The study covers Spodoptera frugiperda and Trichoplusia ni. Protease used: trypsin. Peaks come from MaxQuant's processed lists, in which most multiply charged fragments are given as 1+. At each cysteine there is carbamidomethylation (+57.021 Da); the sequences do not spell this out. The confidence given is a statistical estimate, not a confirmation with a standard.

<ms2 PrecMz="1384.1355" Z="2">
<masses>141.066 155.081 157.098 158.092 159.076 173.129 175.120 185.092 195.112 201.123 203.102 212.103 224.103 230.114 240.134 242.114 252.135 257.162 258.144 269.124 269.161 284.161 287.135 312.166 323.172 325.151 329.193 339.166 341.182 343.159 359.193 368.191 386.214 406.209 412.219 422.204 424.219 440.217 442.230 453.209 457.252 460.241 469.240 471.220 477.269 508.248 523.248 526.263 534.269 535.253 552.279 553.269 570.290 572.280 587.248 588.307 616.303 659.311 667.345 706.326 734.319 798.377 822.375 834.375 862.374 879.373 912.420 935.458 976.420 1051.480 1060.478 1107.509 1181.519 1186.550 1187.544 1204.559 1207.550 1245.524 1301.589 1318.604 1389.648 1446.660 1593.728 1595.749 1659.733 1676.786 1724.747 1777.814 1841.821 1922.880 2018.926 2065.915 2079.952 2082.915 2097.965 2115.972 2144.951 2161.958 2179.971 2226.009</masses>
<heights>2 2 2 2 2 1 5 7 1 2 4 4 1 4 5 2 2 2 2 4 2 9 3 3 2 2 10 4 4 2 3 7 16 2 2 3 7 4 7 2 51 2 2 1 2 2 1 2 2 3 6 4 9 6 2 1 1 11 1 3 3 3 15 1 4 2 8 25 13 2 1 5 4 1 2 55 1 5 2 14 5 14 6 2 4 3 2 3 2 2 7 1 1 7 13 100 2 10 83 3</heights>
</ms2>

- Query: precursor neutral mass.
  2766.256 Da, which is the difference m/z − 1.00728 multiplied by 2.

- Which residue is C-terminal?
  Arginine (R)

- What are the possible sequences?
  TTVGTQPPGSTM[Oxidation]FGANPGDIYSDAGPGR [99%]

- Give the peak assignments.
  175.120 -> y1, 329.193 -> y3, 386.214 -> y4, 457.252 -> y5, 572.280 -> y6, 659.311 -> y7, 822.375 -> y8, 935.458 -> y9, 1107.509 -> y11, 1204.559 -> y12, 1318.604 -> y13, 1389.648 -> y14, 1446.660 -> y15, 1593.728 -> y16, 1841.821 -> y18, 2082.915 -> y21, 2179.971 -> y22, 203.102 -> b2, 359.193 -> b4, 460.241 -> b5, 158.092 -> y1-NH3, 312.166 -> y3-NH3, 1186.550 -> y12-H2O, 1187.544 -> y12-NH3, 862.374 -> y17-NH3²⁺, 1777.814 -> y18-CH4SO, 2018.926 -> y21-CH4SO, 2115.972 -> y22-CH4SO, 2161.958 -> y22-H2O, 185.092 -> b2-H2O, 284.161 -> b3-H2O, 341.182 -> b4-H2O, 442.230 -> b5-H2O, 570.290 -> b6-H2O, 667.345 -> b7-H2O, 141.066 -> int(GT-H2O), 155.081 -> int(PG), 157.098 -> int(VG), 159.076 -> int(GT), 173.129 -> int(TV-CO), 195.112 -> int(PP), 201.123 -> int(TV), 212.103 -> int(NP), 224.103 -> int(PGS-H2O), 230.114 -> int(TQ), 240.134 -> int(TVG-H2O), 242.114 -> int(PGS), 252.135 -> int(PPG), 258.144 -> int(TVG), 269.124 -> int(NPG), 287.135 -> int(GTQ), 323.172 -> int(QPP), 339.166 -> int(PPGS), 343.159 -> int(PGST), 424.219 -> int(TQPP), 440.217 -> int(PPGST), 587.248 -> int(PPGSTM[Oxidation])

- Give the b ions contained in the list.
  b2, b4 and b5.

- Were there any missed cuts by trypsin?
  No missed cleavages.

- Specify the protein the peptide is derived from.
  OCIA domain-containing protein 1 isoform X1 (LOC118268843, A0A9R0D469, Spodoptera frugiperda), residues 143 to 170.

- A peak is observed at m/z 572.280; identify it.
  Peak m/z 572.280 -> y6: the last 6 residues (DAGPGR), charge 1+.